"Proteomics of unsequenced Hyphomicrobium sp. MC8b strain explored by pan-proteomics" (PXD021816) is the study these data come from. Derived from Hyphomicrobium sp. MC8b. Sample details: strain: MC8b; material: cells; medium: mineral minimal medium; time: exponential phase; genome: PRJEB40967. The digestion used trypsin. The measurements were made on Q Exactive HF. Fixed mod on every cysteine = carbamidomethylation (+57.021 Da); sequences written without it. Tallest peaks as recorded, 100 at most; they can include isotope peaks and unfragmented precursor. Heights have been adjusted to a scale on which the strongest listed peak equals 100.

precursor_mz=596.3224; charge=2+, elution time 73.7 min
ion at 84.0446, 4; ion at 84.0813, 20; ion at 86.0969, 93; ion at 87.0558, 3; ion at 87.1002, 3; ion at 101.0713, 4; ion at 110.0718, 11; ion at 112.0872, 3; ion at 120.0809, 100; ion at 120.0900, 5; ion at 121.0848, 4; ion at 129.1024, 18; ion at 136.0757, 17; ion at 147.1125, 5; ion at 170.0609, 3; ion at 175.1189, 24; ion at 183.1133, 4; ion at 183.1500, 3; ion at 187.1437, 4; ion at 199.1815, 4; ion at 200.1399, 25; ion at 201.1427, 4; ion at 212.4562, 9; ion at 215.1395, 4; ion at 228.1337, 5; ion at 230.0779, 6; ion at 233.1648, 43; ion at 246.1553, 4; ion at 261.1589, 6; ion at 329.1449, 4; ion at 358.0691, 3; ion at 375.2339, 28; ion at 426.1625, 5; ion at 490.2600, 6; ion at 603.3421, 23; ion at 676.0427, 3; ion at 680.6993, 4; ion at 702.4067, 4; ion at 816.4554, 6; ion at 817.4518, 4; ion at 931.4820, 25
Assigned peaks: imm(L/I) 86.0969, imm(N) 87.0558, imm(L/I) M+1 87.1002, imm(R-NH3) 112.0872, imm(F) 120.0809, imm(F) M+1 121.0848, y1 175.1189, internal DN 230.0779, a2 233.1648, b2 261.1589, internal DNV 329.1449, y3 375.2339, y4 490.2600, y5 603.3421, y6 702.4067, y7 816.4554, y7 M+1 817.4518, y8 931.4820
Suggested sequence: FLDNVIDISR (very high)
Chemical formula: C53H86N14O17
Calculated mass: 1190.6295 Da
Precursor mass error: +0.6 ppm
Explained intensity: 70%